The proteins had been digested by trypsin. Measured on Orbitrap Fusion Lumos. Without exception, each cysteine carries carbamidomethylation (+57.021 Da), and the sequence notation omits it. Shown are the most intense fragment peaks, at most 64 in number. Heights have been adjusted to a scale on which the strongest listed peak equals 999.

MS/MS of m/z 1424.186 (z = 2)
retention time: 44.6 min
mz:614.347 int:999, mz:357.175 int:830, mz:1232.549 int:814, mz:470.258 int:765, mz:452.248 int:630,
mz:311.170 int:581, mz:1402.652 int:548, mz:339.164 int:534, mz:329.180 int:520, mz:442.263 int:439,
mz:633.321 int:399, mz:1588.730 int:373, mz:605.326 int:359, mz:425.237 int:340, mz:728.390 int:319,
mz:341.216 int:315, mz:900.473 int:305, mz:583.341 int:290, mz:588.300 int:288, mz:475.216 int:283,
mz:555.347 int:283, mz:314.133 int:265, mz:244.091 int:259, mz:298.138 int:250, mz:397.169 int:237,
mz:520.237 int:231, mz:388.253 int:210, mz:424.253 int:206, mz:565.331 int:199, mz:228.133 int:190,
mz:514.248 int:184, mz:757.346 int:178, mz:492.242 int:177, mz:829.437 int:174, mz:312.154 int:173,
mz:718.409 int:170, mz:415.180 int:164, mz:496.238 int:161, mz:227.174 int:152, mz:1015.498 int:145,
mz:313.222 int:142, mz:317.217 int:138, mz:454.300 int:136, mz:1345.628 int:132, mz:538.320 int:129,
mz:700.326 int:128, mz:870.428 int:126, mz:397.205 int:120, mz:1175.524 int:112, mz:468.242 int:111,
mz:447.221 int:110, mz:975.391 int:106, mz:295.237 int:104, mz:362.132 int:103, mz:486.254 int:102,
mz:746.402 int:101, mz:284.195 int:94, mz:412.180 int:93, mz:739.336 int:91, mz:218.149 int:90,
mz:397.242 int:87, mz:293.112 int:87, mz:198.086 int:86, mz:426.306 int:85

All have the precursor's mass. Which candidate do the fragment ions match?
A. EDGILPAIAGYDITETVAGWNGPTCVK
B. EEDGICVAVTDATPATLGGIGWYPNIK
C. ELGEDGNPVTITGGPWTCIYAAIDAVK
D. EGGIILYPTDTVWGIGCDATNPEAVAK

EGGIILYPTDTVWGIGCDATNPEAVAK, candidate D. Totals of matched b and y ions: 1 for A, 0 for B, 1 for C and 18 for D.

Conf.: very strong, 99%
Labelled peaks: y2 218.149; y3 317.217; y4 388.253; y6 614.347; y7 728.390; y8 829.437; y9 900.473; y10 1015.498; y11 1175.524; y12 1232.549; y13 1345.628; y14 1402.652; y15 1588.730; b3 244.091; b4 357.175; b5 470.258; b6 583.341; b7 746.402; b4-18 339.164; b5-18 452.248; b6-18 565.331; a4 329.180; a5 442.263; a6 555.347; a7 718.409; internal II 227.174; internal GGI 228.133; internal GII 284.195; internal PEA 298.138; internal PTD 314.133; internal GGII 341.216; internal PEAV 397.205; internal NPEA 412.180; internal PTDT 415.180; internal PEAVA 468.242; internal PTDTV 514.248; internal PTDTVW 700.326